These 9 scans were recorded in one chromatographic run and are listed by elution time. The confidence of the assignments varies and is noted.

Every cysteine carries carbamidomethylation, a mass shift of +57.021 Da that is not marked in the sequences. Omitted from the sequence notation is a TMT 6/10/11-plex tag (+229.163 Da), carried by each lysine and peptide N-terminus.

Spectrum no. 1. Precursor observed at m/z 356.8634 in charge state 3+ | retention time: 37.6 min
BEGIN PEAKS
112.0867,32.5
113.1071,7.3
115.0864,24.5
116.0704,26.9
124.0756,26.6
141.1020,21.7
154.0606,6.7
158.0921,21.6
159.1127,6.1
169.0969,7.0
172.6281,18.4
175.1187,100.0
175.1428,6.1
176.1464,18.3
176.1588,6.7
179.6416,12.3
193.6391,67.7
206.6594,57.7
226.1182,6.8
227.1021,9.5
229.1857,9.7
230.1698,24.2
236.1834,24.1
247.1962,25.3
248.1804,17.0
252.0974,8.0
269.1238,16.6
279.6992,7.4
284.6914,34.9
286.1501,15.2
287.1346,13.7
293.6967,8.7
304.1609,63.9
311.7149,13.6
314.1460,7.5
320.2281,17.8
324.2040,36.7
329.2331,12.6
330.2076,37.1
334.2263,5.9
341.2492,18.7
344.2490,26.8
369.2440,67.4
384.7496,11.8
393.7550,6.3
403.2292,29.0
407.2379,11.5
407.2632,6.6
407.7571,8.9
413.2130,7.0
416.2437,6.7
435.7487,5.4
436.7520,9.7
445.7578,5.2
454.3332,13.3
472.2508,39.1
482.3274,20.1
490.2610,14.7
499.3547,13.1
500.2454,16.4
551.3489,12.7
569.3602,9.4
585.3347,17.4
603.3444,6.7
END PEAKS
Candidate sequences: not identified

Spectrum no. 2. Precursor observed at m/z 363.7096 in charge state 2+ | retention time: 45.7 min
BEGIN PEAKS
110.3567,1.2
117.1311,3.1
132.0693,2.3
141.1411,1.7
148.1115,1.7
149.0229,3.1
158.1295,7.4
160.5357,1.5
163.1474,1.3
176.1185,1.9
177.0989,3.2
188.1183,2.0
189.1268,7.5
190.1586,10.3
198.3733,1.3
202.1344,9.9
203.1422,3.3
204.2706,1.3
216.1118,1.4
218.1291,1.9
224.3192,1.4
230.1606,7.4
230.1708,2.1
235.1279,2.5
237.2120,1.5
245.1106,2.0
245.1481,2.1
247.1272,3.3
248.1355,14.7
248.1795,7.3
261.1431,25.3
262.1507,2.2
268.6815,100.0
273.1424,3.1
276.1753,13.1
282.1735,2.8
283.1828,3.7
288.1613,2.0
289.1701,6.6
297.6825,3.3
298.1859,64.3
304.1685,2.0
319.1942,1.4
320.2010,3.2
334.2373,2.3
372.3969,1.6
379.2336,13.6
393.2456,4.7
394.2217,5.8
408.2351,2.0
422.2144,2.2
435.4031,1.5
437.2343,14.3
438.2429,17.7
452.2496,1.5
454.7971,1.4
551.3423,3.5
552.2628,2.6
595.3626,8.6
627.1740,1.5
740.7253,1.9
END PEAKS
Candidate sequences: no confident match

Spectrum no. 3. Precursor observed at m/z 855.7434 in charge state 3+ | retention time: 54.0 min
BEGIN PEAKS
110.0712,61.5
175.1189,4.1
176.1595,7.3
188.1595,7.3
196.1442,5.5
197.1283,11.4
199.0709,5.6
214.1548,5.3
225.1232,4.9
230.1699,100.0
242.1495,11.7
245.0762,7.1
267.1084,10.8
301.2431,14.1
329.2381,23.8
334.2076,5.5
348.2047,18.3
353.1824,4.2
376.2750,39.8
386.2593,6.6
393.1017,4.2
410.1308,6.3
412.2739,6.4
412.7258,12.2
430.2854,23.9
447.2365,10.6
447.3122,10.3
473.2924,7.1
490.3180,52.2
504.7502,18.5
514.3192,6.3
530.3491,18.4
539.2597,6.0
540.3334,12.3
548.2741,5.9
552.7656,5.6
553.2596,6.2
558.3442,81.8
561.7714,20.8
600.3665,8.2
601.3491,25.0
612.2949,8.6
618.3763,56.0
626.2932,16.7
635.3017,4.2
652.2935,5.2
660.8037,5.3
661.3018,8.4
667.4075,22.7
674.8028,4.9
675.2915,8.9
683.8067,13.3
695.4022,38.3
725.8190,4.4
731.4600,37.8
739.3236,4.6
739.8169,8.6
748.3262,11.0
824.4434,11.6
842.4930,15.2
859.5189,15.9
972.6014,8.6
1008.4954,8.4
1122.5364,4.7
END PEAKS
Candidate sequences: unknown

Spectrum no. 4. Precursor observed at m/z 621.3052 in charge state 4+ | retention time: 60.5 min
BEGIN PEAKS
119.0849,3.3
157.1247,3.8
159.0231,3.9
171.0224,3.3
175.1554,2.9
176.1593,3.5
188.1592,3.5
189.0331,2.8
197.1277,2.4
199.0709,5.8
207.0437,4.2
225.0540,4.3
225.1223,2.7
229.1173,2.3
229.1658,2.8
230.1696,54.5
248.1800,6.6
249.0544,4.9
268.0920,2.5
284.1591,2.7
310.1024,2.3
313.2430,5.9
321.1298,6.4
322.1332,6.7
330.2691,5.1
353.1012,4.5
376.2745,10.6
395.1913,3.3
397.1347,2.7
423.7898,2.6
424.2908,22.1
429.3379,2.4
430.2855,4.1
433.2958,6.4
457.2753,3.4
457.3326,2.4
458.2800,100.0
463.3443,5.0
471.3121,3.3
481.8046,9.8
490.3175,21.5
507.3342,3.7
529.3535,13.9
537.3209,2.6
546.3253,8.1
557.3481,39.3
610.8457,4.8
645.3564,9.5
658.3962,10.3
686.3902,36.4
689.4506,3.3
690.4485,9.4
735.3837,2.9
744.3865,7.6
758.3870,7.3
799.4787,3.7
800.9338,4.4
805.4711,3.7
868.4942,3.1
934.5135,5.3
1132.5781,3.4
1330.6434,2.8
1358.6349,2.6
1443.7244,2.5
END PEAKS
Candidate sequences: none found

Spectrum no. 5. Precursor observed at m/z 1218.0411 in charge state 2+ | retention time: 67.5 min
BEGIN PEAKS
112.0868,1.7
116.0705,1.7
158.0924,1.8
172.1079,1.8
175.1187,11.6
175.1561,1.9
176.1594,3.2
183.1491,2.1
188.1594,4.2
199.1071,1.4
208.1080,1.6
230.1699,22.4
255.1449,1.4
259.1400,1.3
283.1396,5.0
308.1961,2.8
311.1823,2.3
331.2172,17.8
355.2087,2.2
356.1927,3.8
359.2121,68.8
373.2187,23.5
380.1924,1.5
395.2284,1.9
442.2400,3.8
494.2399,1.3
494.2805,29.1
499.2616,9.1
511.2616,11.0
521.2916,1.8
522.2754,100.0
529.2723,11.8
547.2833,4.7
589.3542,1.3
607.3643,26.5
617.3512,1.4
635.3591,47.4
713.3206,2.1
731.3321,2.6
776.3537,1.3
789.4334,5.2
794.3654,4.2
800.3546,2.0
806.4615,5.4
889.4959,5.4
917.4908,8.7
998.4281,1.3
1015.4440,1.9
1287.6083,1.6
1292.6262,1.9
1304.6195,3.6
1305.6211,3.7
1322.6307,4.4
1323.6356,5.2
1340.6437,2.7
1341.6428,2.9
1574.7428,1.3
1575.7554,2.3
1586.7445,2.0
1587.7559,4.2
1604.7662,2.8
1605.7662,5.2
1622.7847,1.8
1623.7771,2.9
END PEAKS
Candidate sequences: {"EYIPGQPPLS[Phospho]QSSDSS[Phospho]PTR": "40%", "EYIPGQPPLSQS[Phospho]SDSS[Phospho]PTR": "35%", "EYIPGQPPLS[Phospho]QSS[Phospho]DSSPTR": "5%", "EYIPGQPPLSQS[Phospho]S[Phospho]DSSPTR": "5%"}
The fragments leave the site open.
Interpreted peaks under the best match: 522.28 b2 | 359.21 b1 | 635.36 b3 | 494.28 a2 | 607.36 a3 | 373.22 y3 | 230.17 whole tag | 331.22 a1 | 529.27 y5-H3PO4 | 175.12 y1 | 917.49 b6 | 889.50 a6 | 789.43 b5 | 283.14 int. PGQ | 442.24 y4-H3PO4 | 356.19 y3-NH3 | 308.20 int. PPL | 731.33 y7-H3PO4 | 355.21 y3-H2O | 158.09 y1-NH3 | 112.09 imm(R-NH3) | 380.19 int. PGQP | 199.11 int. PT | 617.35 b3-H2O | 259.14 y2-NH3

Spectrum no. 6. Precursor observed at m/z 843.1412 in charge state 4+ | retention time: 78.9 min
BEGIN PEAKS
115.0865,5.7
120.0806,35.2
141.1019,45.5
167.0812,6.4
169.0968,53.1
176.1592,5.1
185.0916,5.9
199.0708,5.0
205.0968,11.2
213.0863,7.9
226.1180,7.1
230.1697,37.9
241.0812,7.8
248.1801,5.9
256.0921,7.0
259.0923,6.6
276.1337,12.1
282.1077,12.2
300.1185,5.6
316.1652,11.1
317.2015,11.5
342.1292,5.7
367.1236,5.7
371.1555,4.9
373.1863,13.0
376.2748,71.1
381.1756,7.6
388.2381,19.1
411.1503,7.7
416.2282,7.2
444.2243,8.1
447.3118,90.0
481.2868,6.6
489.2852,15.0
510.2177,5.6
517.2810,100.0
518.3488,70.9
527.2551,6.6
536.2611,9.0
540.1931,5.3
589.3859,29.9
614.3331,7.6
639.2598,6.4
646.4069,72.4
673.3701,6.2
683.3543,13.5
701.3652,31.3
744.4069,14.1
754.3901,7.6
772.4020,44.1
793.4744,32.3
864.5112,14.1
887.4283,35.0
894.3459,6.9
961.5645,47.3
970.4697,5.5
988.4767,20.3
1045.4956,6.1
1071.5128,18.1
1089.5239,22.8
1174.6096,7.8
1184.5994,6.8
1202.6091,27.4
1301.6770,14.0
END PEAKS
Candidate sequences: no reliable match

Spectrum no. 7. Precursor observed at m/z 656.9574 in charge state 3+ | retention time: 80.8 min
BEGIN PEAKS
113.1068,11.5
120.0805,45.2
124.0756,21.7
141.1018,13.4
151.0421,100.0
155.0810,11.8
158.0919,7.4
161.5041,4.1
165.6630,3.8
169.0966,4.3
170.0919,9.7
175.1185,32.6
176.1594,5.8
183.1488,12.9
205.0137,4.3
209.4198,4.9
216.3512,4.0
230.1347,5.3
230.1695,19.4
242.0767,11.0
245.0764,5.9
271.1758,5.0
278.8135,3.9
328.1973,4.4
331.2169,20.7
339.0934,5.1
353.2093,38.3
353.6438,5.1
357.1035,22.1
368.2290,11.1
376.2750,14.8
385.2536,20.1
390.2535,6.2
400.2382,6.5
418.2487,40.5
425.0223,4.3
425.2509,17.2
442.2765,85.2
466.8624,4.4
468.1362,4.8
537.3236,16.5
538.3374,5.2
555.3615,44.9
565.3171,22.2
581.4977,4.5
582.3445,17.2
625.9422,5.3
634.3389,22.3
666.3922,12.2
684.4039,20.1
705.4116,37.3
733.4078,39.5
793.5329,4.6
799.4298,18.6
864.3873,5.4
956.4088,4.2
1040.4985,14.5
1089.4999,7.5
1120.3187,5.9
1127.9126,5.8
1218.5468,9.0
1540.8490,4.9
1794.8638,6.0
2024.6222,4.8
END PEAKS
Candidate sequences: {"TSFS[Phospho]VGS[Phospho]DDELGPIR": "99%"}
Theoretical neutral mass: 1967.8482 Da
Interpreted peaks: 442.28 y4 | 120.08 imm(F) | 555.36 y5 | 418.25 b2 | 733.41 b5-H3PO4 | 175.12 y1 | 634.34 b4-H3PO4 | 565.32 b3 | 331.22 b1 | 385.25 y3 | 684.40 y6 | 230.17 whole tag | 799.43 y7 | 425.25 y4-NH3 | 537.32 a3 | 1040.50 y10-H3PO4 | 666.39 y6-H2O | 155.08 int. GP | 368.23 y3-NH3 | 158.09 y1-NH3 | 400.24 b2-H2O | 390.25 a2 | 245.08 int. DE | 538.34 y5-NH3 | 271.18 y2-NH3

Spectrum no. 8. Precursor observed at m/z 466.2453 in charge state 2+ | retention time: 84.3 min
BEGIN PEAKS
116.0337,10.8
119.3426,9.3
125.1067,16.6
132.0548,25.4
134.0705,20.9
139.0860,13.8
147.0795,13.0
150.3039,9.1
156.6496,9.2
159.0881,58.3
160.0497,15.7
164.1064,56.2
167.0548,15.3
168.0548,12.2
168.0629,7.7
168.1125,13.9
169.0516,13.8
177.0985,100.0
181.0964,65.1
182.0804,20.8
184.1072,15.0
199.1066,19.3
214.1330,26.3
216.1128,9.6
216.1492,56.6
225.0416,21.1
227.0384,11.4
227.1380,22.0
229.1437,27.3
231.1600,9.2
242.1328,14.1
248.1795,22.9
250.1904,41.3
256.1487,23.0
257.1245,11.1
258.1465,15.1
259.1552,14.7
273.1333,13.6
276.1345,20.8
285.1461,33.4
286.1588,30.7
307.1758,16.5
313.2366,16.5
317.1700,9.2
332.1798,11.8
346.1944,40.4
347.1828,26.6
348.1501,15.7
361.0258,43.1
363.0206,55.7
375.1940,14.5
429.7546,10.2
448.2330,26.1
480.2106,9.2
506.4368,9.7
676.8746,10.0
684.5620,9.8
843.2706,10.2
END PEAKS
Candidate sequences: unknown

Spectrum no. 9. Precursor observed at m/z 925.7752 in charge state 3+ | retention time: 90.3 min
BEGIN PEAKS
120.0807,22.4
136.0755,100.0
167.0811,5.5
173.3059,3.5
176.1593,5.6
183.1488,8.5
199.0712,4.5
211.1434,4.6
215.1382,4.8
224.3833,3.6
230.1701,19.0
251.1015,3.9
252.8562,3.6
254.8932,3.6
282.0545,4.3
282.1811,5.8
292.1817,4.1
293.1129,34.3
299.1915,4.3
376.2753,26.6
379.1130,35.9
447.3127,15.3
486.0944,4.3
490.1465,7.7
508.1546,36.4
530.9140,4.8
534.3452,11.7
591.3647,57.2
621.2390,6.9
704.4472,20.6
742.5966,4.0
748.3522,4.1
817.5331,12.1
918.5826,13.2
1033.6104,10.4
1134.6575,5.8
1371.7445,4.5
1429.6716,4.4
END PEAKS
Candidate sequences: unidentified

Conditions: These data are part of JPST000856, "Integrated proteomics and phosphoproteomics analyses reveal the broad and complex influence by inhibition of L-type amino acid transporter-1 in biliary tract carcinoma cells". The biological source of the sample is Homo sapiens. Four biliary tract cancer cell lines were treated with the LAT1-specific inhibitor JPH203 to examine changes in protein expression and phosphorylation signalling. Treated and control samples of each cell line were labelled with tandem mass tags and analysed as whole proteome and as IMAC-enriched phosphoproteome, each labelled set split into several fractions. Sample details: strain: KKU-100; material: biliary tract cancer cells; extract: IMAC phosphopeptide enrichment. Peptides were generated by digestion with trypsin. MS instrument: Q Exactive.